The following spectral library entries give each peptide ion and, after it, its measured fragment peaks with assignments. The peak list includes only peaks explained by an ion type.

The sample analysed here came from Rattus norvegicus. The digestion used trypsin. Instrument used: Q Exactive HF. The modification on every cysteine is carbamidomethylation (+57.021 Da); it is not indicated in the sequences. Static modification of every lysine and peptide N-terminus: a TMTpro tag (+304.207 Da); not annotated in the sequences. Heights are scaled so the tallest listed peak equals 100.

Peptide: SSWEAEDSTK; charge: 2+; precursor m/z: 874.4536
1747.897 100 "parent"
1356.663 5 "y9"
1297.587 4 "b9"
1279.577 3 "b9-H2O"
1269.627 4 "y8"
1196.537 6 "b8"
1178.530 1 "b8-H2O"
1109.506 22 "b7"
1091.498 1 "b7-H2O"
1083.549 6 "y7"
1065.535 1 "y7-H2O"
994.480 10 "b6"
966.484 1 "a6"
954.505 13 "y6"
883.468 7 "y5"
794.401 18 "b4"
766.405 3 "a4"
754.426 10 "y4"
665.358 6 "b3"
647.347 1 "b3-H2O"
639.399 19 "y3"
637.363 4 "a3"
552.367 5 "y2"
479.279 6 "b2"
461.268 1 "b2-H2O"
451.320 12 "y1"
451.285 1 "a2"
392.246 10 "b1"
364.251 2 "a1"
305.214 8 "cleaved tag"
Estimated confidence: 99%

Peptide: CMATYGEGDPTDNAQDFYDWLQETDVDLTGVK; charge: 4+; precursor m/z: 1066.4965
2437.975 4 "b19-H2O"
2012.818 6 "b16-H2O"
1787.752 25 "b14"
1769.737 8 "b14-H2O"
1716.713 4 "b13"
1602.672 6 "b12"
1487.642 6 "b11"
1380.755 5 "y10"
1289.546 100 "b9"
1271.535 12 "b9-H2O"
1251.712 9 "y9"
1174.519 12 "b8"
1150.664 8 "y8"
1117.498 33 "b7"
1035.636 8 "y7"
988.455 19 "b6"
936.568 30 "y6"
931.433 36 "b5"
913.423 14 "b5-H2O"
903.438 4 "a5"
821.541 17 "y5"
768.370 41 "b4"
750.359 12 "b4-H2O"
708.457 53 "y4"
667.322 27 "b3"
627.272 5 "int PTDNAQ"
607.409 74 "y3"
596.286 11 "b2"
550.388 24 "y2"
499.215 10 "int PTDNA"
474.183 4 "int QETD"
465.244 9 "b1"
451.320 71 "y1"
428.177 8 "int PTDN"
359.119 4 "int GEGD"
314.132 8 "int DPT"
305.214 4 "cleaved tag"
302.114 4 "int DW"
258.108 6 "int QE"
187.071 4 "int GE"
173.092 8 "int AT"
159.091 16 "immonium W"
136.076 15 "immonium Y"
Estimated confidence: 99%

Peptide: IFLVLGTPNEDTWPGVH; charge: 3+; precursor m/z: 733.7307
1151.511 20 "y10"
1054.461 5 "y9"
1048.673 4 "b7"
947.624 9 "b6"
890.602 16 "b5"
811.373 5 "y7"
777.519 86 "b4"
749.527 6 "a4"
743.299 5 "int PNEDTW"
696.347 5 "y6"
678.451 100 "b3"
650.456 7 "a3"
595.299 8 "y5"
565.366 52 "b2"
456.172 6 "int PNED"
418.298 25 "b1"
409.219 56 "y4"
391.209 4 "y4-H2O"
390.304 6 "a1"
341.146 6 "int PNE"
305.214 12 "cleaved tag"
212.103 9 "int PN"
171.113 5 "int LG"
159.092 11 "immonium W"
156.077 40 "y1"
155.081 5 "int PG"
120.081 27 "immonium F"
110.071 14 "immonium H"
Estimated confidence: 99%